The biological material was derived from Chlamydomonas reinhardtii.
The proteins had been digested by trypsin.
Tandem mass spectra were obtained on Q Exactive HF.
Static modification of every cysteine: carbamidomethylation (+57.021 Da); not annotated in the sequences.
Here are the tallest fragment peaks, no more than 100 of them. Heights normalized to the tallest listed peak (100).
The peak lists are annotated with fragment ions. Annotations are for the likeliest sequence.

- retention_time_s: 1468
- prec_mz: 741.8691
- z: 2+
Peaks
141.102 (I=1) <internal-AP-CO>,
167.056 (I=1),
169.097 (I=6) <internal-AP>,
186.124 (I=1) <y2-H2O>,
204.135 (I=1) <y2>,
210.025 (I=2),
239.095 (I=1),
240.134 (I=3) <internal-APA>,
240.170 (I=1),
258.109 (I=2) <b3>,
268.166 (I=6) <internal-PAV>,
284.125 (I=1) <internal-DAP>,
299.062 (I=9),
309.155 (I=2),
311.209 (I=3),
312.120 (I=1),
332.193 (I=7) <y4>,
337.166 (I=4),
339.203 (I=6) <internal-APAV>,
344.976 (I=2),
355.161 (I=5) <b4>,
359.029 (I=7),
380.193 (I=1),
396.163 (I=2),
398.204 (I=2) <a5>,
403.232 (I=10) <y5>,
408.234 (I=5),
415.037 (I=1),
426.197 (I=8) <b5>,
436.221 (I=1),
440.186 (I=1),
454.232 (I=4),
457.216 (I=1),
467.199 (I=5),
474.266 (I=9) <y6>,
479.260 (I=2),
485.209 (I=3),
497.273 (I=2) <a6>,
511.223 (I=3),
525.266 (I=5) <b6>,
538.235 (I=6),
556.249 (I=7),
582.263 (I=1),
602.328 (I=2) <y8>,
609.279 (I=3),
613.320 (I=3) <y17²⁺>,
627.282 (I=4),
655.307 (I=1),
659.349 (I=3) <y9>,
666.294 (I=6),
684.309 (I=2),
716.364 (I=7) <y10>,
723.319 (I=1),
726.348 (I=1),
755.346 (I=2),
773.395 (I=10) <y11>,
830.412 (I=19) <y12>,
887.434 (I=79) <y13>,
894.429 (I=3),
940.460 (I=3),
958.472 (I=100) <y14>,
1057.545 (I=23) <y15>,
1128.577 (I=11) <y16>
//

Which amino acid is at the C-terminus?
That is lysine (K).

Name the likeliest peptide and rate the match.
ADAPAVAGGGGGGAAAGAGK
How sure: 99%

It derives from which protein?
3-beta hydroxysteroid dehydrogenase/isomerase domain-containing protein (CHLRE_12g518650v5, A8J664), residues 379 to 398.